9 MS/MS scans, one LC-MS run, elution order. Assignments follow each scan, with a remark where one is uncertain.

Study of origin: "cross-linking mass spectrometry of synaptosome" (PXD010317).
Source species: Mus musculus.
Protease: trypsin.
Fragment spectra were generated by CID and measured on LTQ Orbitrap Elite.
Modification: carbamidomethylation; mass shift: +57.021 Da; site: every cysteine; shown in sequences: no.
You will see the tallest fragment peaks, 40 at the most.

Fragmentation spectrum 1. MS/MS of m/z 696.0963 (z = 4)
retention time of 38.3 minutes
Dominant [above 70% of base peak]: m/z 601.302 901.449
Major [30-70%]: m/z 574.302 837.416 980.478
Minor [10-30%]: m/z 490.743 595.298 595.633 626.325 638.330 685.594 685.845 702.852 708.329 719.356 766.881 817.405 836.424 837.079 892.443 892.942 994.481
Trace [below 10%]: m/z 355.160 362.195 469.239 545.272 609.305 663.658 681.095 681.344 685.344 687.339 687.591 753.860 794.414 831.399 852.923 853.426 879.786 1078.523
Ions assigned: 355.160 = internal EQP, 362.195 = b6^2+, 490.743 = b9^2+, 545.272 = y14^3+, 574.302 = y10^2+, 601.302 = y16^3+, 626.325 = b5, 638.330 = y11^2+, 702.852 = y12^2+, 719.356 = y20^3+, 753.860 = b14^2+, 766.881 = y13^2+, 794.414 = b7, 817.405 = y14^2+, 837.079 = y23^3+, 837.416 = y23^3+ iso1, 852.923 = y15^2+, 853.426 = y15^2+ iso1, 892.443 = y16-H2O^2+, 892.942 = y16-NH3^2+, 901.449 = y16^2+, 980.478 = b9, 994.481 = y18^2+, 1078.523 = y20^2+
Interpretation: [+43.0058]-TKPQQPAGEPATQEQPTPESRHPAR
Confidence: 50%
Measured neutral mass: 2780.356 Da

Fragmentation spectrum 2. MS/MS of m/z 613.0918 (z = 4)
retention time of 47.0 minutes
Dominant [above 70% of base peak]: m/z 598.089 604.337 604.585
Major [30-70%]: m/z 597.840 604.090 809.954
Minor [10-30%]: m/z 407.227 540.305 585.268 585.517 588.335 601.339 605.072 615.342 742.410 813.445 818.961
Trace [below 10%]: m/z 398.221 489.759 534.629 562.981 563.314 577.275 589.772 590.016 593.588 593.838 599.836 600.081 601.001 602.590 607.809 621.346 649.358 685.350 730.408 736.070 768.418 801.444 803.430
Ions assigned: 398.221 = b9-H2O^2+, 407.227 = b9^2+, 588.335 = y6, 621.346 = b18^3+, 736.070 = b22^3+, 742.410 = b8, 768.418 = b23^3+, 809.954 = y15-H2O^2+, 813.445 = b9, 818.961 = y15^2+
Interpretation: KPLGSSTAAPQRPIATQ[+0.9840]RTTAAPK
Confidence: 15%
Could also be: KPLGSSTAAPQ[+0.9840]RPIATQRTTAAPK (10%); KPLGSSTAAPQRPIATQR[+0.9840]TTAAPK (10%)
Localization is not certain.
Measured neutral mass: 2448.338 Da

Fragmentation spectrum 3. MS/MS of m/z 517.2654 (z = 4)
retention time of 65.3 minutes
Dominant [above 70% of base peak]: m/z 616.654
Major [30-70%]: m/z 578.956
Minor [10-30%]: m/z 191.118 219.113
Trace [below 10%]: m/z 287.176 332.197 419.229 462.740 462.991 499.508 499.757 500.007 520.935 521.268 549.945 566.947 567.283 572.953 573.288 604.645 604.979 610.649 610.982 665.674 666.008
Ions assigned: 191.118 = a2, 219.113 = b2, 332.197 = b3, 419.229 = b4, 462.740 = y17^4+, 462.991 = y17^4+ iso1, 499.508 = y18^4+, 499.757 = y18^4+ iso1, 500.007 = y18^4+ iso2, 520.935 = y14^3+, 521.268 = y14^3+ iso1, 549.945 = y15^3+, 578.956 = b16^3+, 616.654 = y17^3+, 665.674 = y18^3+, 666.008 = y18^3+ iso1
Interpretation: AFLSSPEHVNRPINGN[+0.9840]GKQ
Confidence: 35%
Could also be: AFLSSPEHVNRPIN[+0.9840]GNGKQ (20%); AFLSSPEHVNRPINGNGKQ[+0.9840] (5%)
Localization is not certain.
Measured neutral mass: 2065.032 Da

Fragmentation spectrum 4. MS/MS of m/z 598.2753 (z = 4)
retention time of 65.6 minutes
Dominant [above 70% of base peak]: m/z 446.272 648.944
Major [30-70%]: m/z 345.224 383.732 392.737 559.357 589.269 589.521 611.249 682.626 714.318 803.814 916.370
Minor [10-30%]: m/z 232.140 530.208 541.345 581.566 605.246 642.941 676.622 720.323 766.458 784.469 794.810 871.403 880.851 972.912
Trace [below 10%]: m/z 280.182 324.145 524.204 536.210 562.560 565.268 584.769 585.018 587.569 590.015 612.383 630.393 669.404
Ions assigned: nothing assigned
Interpretation: no reliable match
Measured neutral mass: 2389.072 Da

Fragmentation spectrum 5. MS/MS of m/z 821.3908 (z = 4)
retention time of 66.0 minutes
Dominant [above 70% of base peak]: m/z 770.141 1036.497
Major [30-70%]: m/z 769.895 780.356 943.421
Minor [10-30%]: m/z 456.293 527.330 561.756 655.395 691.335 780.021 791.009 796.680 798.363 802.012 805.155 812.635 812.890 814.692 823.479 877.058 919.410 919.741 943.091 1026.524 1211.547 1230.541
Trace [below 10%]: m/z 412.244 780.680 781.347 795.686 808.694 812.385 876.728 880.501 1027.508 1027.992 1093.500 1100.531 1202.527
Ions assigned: 412.244 = y8^2+, 456.293 = y4, 527.330 = y5, 561.756 = b12-H2O^2+, 655.395 = y6, 691.335 = y22^3+, 780.356 = b8-H2O, 798.363 = b8, 823.479 = y8, 876.728 = b29^3+, 877.058 = b29^3+ iso1, 880.501 = y9, 919.410 = b30^3+, 919.741 = b30^3+ iso1, 943.091 = b31^3+, 943.421 = b31^3+ iso1, 1027.992 = y22-NH3^2+, 1036.497 = y22^2+, 1100.531 = y24^2+, 1211.547 = b13, 1230.541 = b27^2+
Interpretation: [+43.0058]-GWRGGGPSPTSGAPSPSHHSSSGGSSGPAQAPALR
Confidence: 30%
Measured neutral mass: 3281.534 Da

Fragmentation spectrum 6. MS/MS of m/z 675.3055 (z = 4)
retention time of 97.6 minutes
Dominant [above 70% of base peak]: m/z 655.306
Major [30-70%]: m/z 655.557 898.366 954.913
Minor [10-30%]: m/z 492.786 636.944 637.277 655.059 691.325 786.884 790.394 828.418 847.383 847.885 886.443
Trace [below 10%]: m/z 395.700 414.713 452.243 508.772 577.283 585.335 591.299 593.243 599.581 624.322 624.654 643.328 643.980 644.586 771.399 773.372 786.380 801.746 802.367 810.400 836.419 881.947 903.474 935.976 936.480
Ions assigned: 395.700 = y7^2+, 452.243 = y8^2+, 577.283 = y5, 636.944 = b16^3+, 637.277 = b16^3+ iso1, 691.325 = y6, 773.372 = y7-NH3, 790.394 = y7, 886.443 = y8-NH3, 898.366 = b15^2+, 903.474 = y8, 954.913 = b16^2+
Interpretation: TREMEQNN[+0.9840]GHYFDTAIVNSDLDK
Confidence: 40%
Could also be: TREMEQN[+0.9840]NGHYFDTAIVNSDLDK (5%)
Localization is not certain.
Measured neutral mass: 2697.193 Da

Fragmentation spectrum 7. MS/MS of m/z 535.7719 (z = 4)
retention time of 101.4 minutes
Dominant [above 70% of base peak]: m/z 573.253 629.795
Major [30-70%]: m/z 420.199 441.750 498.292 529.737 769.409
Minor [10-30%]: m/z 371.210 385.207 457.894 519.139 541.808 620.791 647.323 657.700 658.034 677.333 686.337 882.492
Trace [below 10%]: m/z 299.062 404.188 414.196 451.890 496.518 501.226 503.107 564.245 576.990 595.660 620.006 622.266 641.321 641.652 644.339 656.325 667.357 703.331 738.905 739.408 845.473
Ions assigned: 385.207 = b7^2+, 404.188 = y4, 420.199 = y12^3+, 441.750 = b8^2+, 457.894 = y13^3+, 498.292 = b9^2+, 501.226 = y9^2+, 529.737 = y10^2+, 541.808 = b10^2+, 564.245 = y11-H2O^2+, 573.253 = y11^2+, 620.791 = y12-H2O^2+, 629.795 = y12^2+, 647.323 = y18^3+, 656.325 = b6, 677.333 = y13-H2O^2+, 686.337 = y13^2+, 738.905 = b14^2+, 739.408 = b14^2+ iso1, 769.409 = b7, 882.492 = b8
Interpretation: SLDKDPLLLSGTHVMEGS[+27.9949]GR
Confidence: 35%
Measured neutral mass: 2139.058 Da

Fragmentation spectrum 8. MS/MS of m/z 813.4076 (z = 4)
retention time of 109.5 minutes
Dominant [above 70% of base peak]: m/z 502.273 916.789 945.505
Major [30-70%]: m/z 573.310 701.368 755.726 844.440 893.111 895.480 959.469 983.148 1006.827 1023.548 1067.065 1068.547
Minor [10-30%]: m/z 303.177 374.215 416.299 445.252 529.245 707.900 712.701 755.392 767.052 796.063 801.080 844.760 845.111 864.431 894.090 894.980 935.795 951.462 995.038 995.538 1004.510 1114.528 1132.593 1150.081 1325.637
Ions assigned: 303.177 = y3, 374.215 = y4, 445.252 = y5, 502.273 = y6, 573.310 = y7, 701.368 = y8, 712.701 = b20^3+, 767.052 = b21^3+, 796.063 = b22^3+, 864.431 = y9, 893.111 = b24^3+, 916.789 = b25^3+, 935.795 = b26^3+, 951.462 = y10, 959.469 = b27^3+, 983.148 = b28^3+, 1004.510 = b18^2+, 1006.827 = b29^3+, 1068.547 = b20^2+, 1114.528 = y11, 1150.081 = b21^2+
Interpretation: LAGEDIRGQWRPVSVEDVGAYSYQAGAAAGR isolated at M+1
Confidence: 90%
Calculated mass: 3248.5963 Da
Measured neutral mass: 3249.601 Da (M+1 peak)
Residues whose order the peaks leave open: L1-V18, G19-A20, G30-R31

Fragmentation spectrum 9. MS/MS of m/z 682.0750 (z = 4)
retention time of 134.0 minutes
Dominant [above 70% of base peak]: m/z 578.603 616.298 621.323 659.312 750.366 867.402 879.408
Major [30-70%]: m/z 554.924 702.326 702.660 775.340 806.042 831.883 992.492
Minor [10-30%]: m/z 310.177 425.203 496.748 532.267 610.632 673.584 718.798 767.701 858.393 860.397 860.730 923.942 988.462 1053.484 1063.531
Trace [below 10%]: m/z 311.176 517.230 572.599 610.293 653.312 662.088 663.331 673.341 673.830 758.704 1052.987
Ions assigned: 310.177 = y2, 425.203 = y3, 496.748 = y8^2+, 517.230 = b14^3+, 532.267 = y9^2+, 554.924 = b15^3+, 578.603 = b16^3+, 616.298 = b17^3+, 621.323 = y5, 659.312 = b18^3+, 702.326 = b19^3+, 702.660 = b19^3+ iso1, 718.798 = b13^2+, 750.366 = y6, 767.701 = b21^3+, 775.340 = b14^2+, 806.042 = b22^3+, 831.883 = b15^2+, 858.393 = b16-H2O^2+, 860.397 = b23^3+, 860.730 = b23^3+ iso1, 867.402 = b16^2+, 879.408 = y7, 923.942 = b17^2+, 988.462 = b18^2+, 992.492 = y8, 1052.987 = b19^2+, 1053.484 = b19^2+ iso1, 1063.531 = y9
Interpretation: EHSN[+0.9840]EHVTESVADLLALEEPVDYK
Confidence: 75%
Measured neutral mass: 2724.271 Da